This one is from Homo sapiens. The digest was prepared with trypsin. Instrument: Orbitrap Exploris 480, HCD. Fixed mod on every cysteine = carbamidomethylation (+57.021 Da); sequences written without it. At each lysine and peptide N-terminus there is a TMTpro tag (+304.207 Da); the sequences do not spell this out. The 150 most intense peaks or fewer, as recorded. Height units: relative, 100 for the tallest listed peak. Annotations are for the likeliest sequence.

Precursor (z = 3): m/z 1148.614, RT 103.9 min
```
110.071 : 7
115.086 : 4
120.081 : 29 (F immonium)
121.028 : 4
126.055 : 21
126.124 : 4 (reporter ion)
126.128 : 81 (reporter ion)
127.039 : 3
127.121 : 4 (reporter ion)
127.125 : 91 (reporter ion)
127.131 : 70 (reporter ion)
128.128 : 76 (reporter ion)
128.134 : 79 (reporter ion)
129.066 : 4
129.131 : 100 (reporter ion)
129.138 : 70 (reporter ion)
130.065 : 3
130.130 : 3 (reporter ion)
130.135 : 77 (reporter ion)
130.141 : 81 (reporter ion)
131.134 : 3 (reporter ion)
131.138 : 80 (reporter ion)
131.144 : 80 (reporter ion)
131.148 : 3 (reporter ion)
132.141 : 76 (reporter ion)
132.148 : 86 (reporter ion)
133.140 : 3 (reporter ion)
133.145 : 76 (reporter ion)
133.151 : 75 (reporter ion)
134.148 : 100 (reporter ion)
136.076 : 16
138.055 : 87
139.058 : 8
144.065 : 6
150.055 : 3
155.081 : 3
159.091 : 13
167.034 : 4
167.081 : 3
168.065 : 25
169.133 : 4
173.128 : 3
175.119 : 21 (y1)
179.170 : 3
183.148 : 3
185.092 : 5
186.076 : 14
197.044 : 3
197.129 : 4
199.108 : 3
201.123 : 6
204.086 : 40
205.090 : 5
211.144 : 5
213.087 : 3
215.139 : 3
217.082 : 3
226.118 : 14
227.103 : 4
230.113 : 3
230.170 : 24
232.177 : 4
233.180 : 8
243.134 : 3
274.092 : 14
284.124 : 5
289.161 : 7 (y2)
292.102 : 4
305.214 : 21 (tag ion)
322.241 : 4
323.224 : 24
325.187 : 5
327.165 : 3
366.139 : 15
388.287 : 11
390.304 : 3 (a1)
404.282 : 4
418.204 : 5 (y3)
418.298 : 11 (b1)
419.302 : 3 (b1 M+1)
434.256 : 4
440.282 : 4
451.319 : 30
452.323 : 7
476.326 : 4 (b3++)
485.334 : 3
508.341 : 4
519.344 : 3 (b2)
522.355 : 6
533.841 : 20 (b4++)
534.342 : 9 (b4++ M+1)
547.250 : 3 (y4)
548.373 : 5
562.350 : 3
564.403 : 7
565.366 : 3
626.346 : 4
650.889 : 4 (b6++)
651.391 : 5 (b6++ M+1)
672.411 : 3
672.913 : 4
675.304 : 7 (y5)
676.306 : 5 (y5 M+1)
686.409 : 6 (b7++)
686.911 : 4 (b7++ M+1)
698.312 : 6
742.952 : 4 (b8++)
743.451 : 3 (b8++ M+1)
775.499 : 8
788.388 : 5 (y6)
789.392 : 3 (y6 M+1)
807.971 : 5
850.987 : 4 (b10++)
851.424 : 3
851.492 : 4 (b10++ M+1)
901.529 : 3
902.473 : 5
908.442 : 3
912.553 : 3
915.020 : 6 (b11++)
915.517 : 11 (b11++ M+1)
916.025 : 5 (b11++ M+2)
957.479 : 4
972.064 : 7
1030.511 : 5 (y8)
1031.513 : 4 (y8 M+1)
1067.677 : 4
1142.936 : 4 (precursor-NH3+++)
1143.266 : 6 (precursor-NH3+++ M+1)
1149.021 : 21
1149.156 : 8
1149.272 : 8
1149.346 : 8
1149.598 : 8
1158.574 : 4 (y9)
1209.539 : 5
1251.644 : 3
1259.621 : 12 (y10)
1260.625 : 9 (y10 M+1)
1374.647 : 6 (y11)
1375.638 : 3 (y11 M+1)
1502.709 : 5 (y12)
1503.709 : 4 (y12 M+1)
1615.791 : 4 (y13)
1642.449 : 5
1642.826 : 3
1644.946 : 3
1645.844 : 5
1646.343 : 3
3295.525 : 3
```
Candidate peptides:
#1 LTKDFSALESQLQDTQELLQEENR - fairly high, 90%
PTMs: only the fixed ones
Calculated mass: 3442.8077 Da
Cleavages seen: 20 of 23
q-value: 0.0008
Organism: Homo sapiens
Precursor neutral mass: 3442.820 Da
Order not shown by the fragments: F5-S6, E9-S10, E17-L18